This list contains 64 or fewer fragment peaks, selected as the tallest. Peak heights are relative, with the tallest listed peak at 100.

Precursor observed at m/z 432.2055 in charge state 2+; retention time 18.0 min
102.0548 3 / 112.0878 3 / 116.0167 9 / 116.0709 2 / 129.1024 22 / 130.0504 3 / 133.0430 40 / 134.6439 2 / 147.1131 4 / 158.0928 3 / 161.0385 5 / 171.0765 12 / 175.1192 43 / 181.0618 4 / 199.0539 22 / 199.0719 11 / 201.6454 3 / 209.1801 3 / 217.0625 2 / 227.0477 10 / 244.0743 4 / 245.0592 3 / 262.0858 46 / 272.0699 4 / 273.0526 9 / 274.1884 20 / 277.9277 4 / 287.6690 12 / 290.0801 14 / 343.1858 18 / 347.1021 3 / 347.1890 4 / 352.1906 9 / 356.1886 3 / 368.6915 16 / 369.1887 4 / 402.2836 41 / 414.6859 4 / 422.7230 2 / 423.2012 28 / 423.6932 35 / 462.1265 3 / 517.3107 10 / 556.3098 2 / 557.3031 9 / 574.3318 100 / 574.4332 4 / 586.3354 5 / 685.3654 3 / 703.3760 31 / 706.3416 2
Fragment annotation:
m/z 175.12: y1
m/z 274.19: y2
m/z 402.28: y3
m/z 517.31: y4
m/z 574.33: y5
m/z 287.67: y5 2+
m/z 703.38: y6
m/z 352.19: y6 2+
m/z 290.08: b2
m/z 347.10: b3
m/z 462.13: b4
m/z 158.09: y1-NH3
m/z 557.30: y5-NH3
m/z 685.37: y6-H2O
m/z 343.19: y6-H2O 2+
m/z 272.07: b2-H2O
m/z 133.04: a1
m/z 262.09: a2
m/z 423.20: precursor-H2O 2+
m/z 423.69: precursor-NH3 2+
m/z 102.05: immonium E
m/z 112.09: immonium R-NH3
Top candidate: C(+57.02)EGDKVR (99%)
Matched intensity: 73%
Observed mass: 862.396 Da
Order not fixed by the main ion series: none

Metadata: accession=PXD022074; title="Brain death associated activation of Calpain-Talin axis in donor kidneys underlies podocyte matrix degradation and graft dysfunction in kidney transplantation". Taxon: Homo sapiens. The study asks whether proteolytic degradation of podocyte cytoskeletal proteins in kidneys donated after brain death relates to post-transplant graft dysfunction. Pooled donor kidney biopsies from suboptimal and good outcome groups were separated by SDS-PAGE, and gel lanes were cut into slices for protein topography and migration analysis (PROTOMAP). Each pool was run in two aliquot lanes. Recorded for this sample: run type: fraction series; material: kidney cortex biopsy, pooled; fraction: gel slice 10. Proteins were proteolysed with trypsin. These spectra were measured on Q Exactive HF.